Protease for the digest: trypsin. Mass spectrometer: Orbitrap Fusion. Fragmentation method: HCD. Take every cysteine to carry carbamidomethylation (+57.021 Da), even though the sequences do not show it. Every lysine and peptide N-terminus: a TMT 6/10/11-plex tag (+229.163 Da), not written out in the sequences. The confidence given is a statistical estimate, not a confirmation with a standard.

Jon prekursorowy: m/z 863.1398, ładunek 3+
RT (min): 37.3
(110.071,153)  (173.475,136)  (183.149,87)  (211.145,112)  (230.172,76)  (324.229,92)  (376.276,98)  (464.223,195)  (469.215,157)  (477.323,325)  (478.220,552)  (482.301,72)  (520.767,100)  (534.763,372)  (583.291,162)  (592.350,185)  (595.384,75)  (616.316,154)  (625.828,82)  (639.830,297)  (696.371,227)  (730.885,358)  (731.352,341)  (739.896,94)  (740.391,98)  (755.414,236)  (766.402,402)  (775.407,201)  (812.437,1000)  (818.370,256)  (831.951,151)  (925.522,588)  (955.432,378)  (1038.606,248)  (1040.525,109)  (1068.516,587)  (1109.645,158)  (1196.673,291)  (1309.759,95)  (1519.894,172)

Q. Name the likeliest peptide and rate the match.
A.
1) VDGDN[+0.9840]SHLPLLSALLGYDTK [0.99]

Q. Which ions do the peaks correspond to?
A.
110.07  Imm-H
183.15  int LP-CO
211.15  int LP
230.17  cleaved tag
324.23  int LPL
376.28  y1
469.22  b7-H2O 2+
477.32  y2
478.22  b7 2+
482.30  int PLLSA
534.76  b8 2+
583.29  b9 2+
592.35  y3
595.38  int PLLSAL
616.32  b4
639.83  b10 2+
696.37  b11 2+
730.89  b12-H2O 2+
739.90  b12 2+
740.39  b12 2+ M+1
755.41  y4
766.40  b13-H2O 2+
775.41  b13 2+
812.44  y5
818.37  b6
831.95  b14 2+
925.52  y6
955.43  b7
1038.61  y7
1040.53  a8
1068.52  b8
1109.65  y8
1196.67  y9
1309.76  y10
1519.89  y12

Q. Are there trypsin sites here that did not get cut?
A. No site was missed.

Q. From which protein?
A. Hydroxyproline-rich cell wall protein (CHLRE_16g693601v5, A0A2K3CSD6), residues 114 to 133.